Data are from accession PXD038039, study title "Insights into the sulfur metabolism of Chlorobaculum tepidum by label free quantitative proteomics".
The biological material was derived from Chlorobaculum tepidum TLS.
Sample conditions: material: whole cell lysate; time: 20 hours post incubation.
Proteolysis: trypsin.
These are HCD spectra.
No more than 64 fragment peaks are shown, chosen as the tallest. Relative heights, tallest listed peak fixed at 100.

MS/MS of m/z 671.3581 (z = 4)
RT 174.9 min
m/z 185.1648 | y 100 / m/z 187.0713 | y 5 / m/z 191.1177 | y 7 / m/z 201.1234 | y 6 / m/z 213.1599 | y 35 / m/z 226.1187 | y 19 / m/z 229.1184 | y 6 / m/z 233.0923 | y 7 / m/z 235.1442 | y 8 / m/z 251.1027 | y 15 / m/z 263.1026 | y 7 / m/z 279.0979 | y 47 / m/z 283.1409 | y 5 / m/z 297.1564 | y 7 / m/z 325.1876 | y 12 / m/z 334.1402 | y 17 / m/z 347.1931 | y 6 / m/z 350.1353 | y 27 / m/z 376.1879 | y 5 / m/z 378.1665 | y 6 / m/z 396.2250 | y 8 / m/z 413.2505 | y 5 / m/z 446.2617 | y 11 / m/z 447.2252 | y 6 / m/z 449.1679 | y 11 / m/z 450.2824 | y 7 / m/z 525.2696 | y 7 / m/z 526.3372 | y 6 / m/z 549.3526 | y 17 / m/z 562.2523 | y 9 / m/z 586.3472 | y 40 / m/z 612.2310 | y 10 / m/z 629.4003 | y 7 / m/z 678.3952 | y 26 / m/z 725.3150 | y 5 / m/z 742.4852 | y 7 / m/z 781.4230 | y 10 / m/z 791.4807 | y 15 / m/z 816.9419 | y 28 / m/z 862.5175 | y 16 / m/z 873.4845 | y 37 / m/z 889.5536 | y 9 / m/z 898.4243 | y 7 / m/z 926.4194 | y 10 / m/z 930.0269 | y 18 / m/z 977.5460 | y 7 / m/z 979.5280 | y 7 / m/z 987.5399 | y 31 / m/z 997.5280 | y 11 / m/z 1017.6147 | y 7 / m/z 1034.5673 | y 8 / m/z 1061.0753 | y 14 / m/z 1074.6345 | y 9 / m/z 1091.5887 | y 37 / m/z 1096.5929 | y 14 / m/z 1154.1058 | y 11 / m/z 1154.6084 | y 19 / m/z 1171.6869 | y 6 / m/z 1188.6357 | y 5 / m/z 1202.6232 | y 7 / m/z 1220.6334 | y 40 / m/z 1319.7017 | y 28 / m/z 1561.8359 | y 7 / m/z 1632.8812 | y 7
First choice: IVYDAFDIIANKVEGGDALEVFRK
How sure: secure, 99%
Modified residues: none | Formula: C123H192N30O37 | Calculated mass: 2681.4065 Da | Error: -1.2 ppm | Intensity explained: 74% | Bonds covered: 19 of 23 | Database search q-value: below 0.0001 | Organism: Chlorobaculum tepidum | Order not fixed by the main ion series: I1-V2, N11-K12, F22-K24
Fragment assignments: a2 = 185.16 | int(DA) = 187.07 | int(DI-CO) = 201.12 | b2 = 213.16 | int(DI) = 229.12 | int(YD-CO) = 251.10 | int(FD) = 263.10 | int(YD) = 279.10 | int(DAF) = 334.14 | int(YDA) = 350.14 | int(FDI) = 376.19 | int(VYD) = 378.17 | int(ANKV) = 413.25 | int(AFDI) = 447.23 | int(DAFD) = 449.17 | y3 = 450.28 | y4 = 549.35 | y5 = 678.40 | y14(2+) = 781.42 | y6 = 791.48 | y15(2+) = 816.94 | y7 = 862.52 | y16(2+) = 873.48 | y17(2+) = 930.03 | y8 = 977.55 | y18(2+) = 987.54 | y9 = 1034.57 | y19(2+) = 1061.08 | y10 = 1091.59 | y20(2+) = 1096.59 | y21(2+) = 1154.11 | y21(2+) iso1 = 1154.61 | y11-H2O = 1202.62 | y11 = 1220.63 | y12 = 1319.70 | y14 = 1561.84 | y15 = 1632.88